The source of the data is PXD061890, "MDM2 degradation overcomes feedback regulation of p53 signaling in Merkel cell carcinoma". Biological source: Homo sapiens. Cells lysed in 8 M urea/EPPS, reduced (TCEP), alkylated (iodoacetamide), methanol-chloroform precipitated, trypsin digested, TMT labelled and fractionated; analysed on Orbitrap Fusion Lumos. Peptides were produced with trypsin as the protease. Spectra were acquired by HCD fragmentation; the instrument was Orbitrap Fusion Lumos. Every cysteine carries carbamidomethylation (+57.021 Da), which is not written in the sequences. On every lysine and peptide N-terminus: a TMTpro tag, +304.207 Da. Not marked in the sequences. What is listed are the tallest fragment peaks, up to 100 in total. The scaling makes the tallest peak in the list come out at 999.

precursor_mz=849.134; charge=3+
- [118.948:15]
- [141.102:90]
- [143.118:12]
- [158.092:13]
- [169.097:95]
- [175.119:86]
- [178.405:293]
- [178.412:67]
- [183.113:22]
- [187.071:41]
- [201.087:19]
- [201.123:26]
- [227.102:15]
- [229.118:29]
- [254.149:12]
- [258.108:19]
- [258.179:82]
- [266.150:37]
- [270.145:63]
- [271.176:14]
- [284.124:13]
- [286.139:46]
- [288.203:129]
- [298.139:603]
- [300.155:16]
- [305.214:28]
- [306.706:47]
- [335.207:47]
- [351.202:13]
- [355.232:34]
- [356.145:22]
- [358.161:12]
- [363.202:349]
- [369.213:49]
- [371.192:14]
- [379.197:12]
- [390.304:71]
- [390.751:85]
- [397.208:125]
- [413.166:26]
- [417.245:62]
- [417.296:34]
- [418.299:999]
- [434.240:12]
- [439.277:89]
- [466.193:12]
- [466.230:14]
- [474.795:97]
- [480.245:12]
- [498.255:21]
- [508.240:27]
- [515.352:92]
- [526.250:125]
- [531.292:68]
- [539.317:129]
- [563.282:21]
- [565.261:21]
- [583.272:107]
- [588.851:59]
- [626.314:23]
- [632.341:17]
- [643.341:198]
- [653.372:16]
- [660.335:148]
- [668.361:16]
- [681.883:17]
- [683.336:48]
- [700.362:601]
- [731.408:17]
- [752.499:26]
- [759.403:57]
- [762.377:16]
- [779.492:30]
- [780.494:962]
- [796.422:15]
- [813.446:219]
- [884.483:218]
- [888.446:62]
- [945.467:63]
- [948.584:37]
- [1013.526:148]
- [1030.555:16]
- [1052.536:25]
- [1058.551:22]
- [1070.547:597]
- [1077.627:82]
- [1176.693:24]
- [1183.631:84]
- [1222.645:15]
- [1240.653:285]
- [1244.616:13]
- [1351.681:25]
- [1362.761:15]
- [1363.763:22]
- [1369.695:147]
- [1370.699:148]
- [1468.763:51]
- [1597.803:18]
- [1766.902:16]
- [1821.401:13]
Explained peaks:
y1 +R 175.119
y2 +L 288.203
y3 +E 417.245
y5 +PE 643.341
y6 +G 700.362
y7 +L 813.446
y8 +A 884.483
y9 +E 1013.526
y10 +G 1070.547
y11 +I 1183.631
y12 +G 1240.653
y13 +E 1369.695
y14 +V 1468.763
y15 +E 1597.803
b1 +L 418.299
b2 +P 515.352
b5 +PPA 780.494
b7 +PA 948.584
b8 +E 1077.627
b9 +V 1176.693
b11 +EG 1362.761
y1-NH3 158.092
y2-NH3 271.176
y5-NH3 626.314
y6-NH3 683.336
y7-NH3 796.422
y10-H2O 1052.536
y12-H2O 1222.645
y13-H2O 1351.681
a1 390.304
a5 752.499
PA-CO internal 141.102
PA internal 169.097
EG internal 187.071
AE internal 201.087
EV-CO internal 201.123
PE internal 227.102
EV internal 229.118
GEA internal 258.108
PPA internal 266.150
GPE internal 284.124
VEG internal 286.139
PAE internal 298.139
AEV internal 300.155
PEE internal 356.145
EVE internal 358.161
PPPA internal 363.202
IGEA internal 371.192
PAEV internal 397.208
GPEE internal 413.166
PPAPA internal 434.240
PAPAE internal 466.230
PAEVE internal 526.250
PPPAPA internal 531.292
PPAPAE internal 563.282
PAEVEG internal 583.272
cleaved tag 305.214
b11 iso1 1363.763
y13 iso1 1370.699
Assignment: LPPPAPAEVEGIGEALGPEELR (confidence 99%)
PTMs: only the fixed ones
Elemental formula: C108[13C]7H186N26[15N]2O36
Theoretical neutral mass: 2544.3760 Da
Taxon: Homo sapiens
Precursor neutral mass: 2544.380 Da
Residues the ladder does not order: P3-A5, P6-A7, P18-E19